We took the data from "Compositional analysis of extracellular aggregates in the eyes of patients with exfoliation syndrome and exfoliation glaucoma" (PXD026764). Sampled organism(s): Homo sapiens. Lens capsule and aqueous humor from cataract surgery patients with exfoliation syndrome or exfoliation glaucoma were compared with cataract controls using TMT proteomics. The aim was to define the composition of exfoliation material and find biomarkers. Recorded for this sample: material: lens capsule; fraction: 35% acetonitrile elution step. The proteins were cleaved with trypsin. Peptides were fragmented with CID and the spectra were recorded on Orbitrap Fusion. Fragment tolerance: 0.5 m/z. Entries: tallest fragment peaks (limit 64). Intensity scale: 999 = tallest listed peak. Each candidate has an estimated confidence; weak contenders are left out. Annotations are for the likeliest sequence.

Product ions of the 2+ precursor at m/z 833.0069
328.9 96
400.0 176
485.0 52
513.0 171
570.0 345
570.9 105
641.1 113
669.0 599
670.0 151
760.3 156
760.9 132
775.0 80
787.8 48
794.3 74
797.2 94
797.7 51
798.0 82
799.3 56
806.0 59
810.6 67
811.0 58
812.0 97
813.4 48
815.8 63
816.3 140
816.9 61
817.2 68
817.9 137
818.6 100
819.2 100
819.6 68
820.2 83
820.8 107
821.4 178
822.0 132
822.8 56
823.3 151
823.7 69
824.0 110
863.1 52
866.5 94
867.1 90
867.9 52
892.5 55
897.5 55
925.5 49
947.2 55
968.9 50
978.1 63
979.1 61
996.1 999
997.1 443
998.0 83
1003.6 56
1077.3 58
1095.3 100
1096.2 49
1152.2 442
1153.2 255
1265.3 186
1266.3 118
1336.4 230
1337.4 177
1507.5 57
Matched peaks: {"y8": 996.1, "y9 +V": 1095.3, "y10 +G": 1152.2, "y11 +I": 1265.3, "y12 +A": 1336.4, "b1 +(+229.16)-V": 328.9, "b2 +A": 400.0, "b3 +I": 513.0, "b4 +G": 570.0, "b5 +V": 669.0, "b7 +PT": 867.1, "y8-H2O": 978.1, "b8-NH3": 947.2, "a3": 485.0, "a5": 641.1, "p-H2O++": 823.7, "b5 iso1": 670.0, "y8 iso1": 997.1, "y9 iso1": 1096.2, "y10 iso1": 1153.2, "y11 iso1": 1266.3, "y12 iso1": 1337.4}
Likeliest peptide: (+229.16)-VAIGVPTPIINWR
ID confidence: 98%
Next best: nothing close
Molecular formula: C76[13C]4H130N19[15N]O18
Explained intensity: 59%
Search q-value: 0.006
Precursor neutral mass: 1663.999 Da